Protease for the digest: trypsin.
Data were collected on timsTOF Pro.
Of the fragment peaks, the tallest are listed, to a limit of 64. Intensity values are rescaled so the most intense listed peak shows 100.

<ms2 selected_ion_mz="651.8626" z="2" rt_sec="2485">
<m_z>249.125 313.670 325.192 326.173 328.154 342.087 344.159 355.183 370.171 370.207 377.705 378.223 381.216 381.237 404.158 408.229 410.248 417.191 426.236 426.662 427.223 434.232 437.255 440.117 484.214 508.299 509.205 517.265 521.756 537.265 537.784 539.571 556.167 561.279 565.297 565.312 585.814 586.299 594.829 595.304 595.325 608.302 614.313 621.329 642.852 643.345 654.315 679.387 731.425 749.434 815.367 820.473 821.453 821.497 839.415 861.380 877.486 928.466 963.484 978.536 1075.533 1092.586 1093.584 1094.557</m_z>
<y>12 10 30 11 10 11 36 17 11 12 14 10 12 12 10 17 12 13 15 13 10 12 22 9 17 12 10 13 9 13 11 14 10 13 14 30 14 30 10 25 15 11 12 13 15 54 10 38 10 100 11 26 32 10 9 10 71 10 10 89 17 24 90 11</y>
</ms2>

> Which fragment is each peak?
437.255 -> y3, 565.312 -> y4, 749.434 -> y6, 820.473 -> y7, 877.486 -> y8, 978.536 -> y9, 1092.586 -> y10, 325.192 -> b3, 426.236 -> b4, 537.784 -> y10-H2O²⁺, 594.829 -> y11-NH3²⁺, 408.229 -> b4-H2O, 537.265 -> b6-NH3, 608.302 -> b7-NH3, 642.852 -> parent-H2O²⁺, 643.345 -> parent-NH3²⁺, 344.159 -> internal NTGA

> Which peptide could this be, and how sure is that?
- PLNTGAALQYVR | 0.99

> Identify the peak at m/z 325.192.
m/z 325.192 is labelled b3, which refers to the first 3 residues (PLN), charge 1+.

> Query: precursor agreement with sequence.
Expected m/z 651.8619; deviation +1.1 ppm.

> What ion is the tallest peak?
The peak at m/z 749.434 is y6: the last 6 residues (ALQYVR), charge 1+.

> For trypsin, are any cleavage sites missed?
None present.